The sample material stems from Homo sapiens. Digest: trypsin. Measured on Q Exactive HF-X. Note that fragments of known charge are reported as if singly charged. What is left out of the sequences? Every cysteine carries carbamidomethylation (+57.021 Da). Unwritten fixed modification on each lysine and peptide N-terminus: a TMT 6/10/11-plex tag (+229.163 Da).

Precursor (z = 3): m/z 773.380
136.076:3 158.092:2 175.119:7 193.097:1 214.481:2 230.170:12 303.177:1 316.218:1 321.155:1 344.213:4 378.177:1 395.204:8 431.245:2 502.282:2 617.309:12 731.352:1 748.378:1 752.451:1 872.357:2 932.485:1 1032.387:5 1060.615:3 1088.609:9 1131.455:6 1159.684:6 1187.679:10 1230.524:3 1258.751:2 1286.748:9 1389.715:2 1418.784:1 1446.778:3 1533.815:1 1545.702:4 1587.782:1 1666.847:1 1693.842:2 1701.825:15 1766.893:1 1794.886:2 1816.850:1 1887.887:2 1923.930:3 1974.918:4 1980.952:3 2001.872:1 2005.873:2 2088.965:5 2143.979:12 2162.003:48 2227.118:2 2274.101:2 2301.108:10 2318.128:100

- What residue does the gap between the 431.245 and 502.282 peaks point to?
  The spacing of 71.037 matches alanine (A), whose residue mass is 71.037.

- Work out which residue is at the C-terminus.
  R, that is, arginine.

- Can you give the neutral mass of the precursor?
  Multiplying (m/z − 1.00728) by 3 gives a neutral mass of 2317.118 Da.

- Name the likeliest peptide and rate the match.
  {"NSADNKVVCSCTEGYR": "high"}

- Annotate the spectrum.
  y1 (175.12), y3 (395.20), y7 (872.36), y8 (1032.39), y9 (1131.46), y10 (1230.52), y11 (1587.78), y12 (1701.83), y13 (1816.85), y14 (1887.89), y15 (1974.92), b1 (344.21), b2 (431.25), b3 (502.28), b4 (617.31), b5 (731.35), b6 (1088.61), b7 (1187.68), b8 (1286.75), b9 (1446.78), b10 (1533.82), b11 (1693.84), b12 (1794.89), b13 (1923.93), b14 (1980.95), y1-NH3 (158.09), y2-NH3 (321.16), y3-NH3 (378.18), a1 (316.22), a6 (1060.62), a7 (1159.68), a8 (1258.75), a9 (1418.78), a12 (1766.89), precursor (2318.13), Imm-Y (136.08), intact tag (230.17)